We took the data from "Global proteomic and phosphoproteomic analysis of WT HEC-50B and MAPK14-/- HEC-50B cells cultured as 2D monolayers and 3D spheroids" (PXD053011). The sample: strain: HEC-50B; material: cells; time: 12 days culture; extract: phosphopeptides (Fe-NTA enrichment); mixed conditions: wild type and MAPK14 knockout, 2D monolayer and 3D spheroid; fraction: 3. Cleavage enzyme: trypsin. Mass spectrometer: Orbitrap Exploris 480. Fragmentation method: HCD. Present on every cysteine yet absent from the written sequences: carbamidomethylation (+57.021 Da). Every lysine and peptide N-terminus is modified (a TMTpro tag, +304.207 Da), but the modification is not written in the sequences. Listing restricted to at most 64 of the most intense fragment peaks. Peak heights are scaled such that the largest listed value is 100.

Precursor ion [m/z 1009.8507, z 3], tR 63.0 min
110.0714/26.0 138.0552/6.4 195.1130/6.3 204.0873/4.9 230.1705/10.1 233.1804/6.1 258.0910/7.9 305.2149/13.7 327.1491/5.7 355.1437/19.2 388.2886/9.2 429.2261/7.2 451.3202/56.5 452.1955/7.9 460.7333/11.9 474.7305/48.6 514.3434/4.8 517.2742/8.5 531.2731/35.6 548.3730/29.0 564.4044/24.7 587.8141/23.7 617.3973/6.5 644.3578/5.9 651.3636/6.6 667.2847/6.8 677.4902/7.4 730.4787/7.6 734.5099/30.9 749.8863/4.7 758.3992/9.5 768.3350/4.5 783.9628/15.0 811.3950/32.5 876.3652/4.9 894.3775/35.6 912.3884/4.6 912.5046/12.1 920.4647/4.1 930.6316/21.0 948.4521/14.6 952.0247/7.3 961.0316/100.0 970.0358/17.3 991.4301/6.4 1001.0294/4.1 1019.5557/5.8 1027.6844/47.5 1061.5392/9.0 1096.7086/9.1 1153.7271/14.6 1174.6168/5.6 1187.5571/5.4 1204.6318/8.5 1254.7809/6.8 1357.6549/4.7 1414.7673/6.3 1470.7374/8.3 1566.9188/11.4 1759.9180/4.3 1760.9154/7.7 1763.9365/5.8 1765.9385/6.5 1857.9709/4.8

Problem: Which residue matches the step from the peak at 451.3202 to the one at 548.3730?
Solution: The peaks are 97.0528 apart, matching proline (P) with residue mass 97.0528.

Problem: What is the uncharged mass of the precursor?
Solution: Using (m/z − 1.00728) × 3, the mass is 3026.530 Da.

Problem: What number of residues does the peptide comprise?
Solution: Its length is 21 residues.

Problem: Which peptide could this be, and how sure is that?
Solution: TSSACHILINNPINACELS(ph)PK
Confidence in the match: near certain

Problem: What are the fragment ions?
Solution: 451.3202 = y1; 474.7305 = b6++; 531.2731 = b7++; 811.3950 = b5; 548.3730 = y2; 110.0714 = imm(H); 587.8141 = b8++; 948.4521 = b6; 305.2149 = tag ion; 758.3992 = b11++; 1061.5392 = b7; 1204.6318 = y8-H3PO4; 730.4787 = y4-H3PO4; 651.3636 = b4; 617.3973 = y3-H3PO4; 1414.7673 = y10-H3PO4; 644.3578 = b9++; 1019.5557 = y6-H3PO4; 1174.6168 = b8; 749.8863 = b11-NH3++; 920.4647 = a6